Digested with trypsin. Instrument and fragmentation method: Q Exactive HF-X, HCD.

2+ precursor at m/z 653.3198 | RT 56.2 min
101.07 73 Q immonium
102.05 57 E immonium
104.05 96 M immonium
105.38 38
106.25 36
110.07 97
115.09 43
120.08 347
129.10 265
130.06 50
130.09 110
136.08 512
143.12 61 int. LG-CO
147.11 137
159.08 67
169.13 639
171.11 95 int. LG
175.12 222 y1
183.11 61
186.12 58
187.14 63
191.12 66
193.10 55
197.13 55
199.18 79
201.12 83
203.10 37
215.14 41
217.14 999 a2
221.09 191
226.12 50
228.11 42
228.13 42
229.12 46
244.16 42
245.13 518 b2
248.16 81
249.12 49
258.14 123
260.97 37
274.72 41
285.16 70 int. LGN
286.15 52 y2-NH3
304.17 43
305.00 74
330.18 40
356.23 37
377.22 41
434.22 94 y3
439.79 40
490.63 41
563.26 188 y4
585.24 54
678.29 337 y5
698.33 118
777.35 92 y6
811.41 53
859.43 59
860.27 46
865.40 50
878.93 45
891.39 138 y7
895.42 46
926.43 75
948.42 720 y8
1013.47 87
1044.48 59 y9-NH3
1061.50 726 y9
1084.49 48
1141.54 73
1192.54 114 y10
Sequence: IMLGNVDEMQR
Est. probability: 0.99
Runners-up: -
PTMs: none | Formula: C53H92N16O18S2 | Calculated mass: 1304.6217 Da | Precursor mass error: +2.6 ppm | Explained intensity: 50% | Bonds covered: 9 of 10 | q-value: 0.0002 | Residues whose order the peaks leave open: M9-Q10